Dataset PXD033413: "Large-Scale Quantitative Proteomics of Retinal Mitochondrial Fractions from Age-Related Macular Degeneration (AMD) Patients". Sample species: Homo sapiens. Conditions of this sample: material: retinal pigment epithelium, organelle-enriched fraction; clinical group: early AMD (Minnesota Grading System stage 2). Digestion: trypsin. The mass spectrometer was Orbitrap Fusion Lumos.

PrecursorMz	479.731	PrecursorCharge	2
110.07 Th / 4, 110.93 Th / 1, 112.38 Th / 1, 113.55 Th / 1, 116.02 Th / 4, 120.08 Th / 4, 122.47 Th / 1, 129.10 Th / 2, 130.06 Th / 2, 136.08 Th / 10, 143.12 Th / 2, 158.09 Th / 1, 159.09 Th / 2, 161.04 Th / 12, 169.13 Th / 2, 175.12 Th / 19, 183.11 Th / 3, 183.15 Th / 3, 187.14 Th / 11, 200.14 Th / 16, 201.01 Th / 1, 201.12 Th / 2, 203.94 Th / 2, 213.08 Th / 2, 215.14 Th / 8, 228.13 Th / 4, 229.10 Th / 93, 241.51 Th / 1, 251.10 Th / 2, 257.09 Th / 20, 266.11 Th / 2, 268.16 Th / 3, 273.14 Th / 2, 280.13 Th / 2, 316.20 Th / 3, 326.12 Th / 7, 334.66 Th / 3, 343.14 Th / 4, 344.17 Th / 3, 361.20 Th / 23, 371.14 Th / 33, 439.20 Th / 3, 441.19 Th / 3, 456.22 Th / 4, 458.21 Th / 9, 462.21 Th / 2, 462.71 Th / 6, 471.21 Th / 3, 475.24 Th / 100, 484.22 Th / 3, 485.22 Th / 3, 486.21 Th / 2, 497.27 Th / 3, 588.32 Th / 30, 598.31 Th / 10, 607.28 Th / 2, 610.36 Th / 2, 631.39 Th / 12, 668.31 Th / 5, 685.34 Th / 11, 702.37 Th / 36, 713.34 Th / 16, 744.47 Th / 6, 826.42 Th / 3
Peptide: C[Pyro-carbamidomethyl]ININWR
Reliability: 0.75
Observed mass: 957.447 Da
Ions assigned:
m/z 116.02: a1
m/z 158.09: y1-NH3
m/z 159.09: imm W
m/z 175.12: y1
m/z 200.14: internal IN-CO
m/z 228.13: internal IN
m/z 229.10: a2
m/z 257.09: b2
m/z 343.14: a3
m/z 344.17: y2-NH3
m/z 361.20: y2
m/z 371.14: b3
m/z 456.22: a4
m/z 458.21: y3-NH3
m/z 471.21: p-NH3 2+
m/z 475.24: y3
m/z 484.22: b4
m/z 588.32: y4
m/z 685.34: y5-NH3
m/z 702.37: y5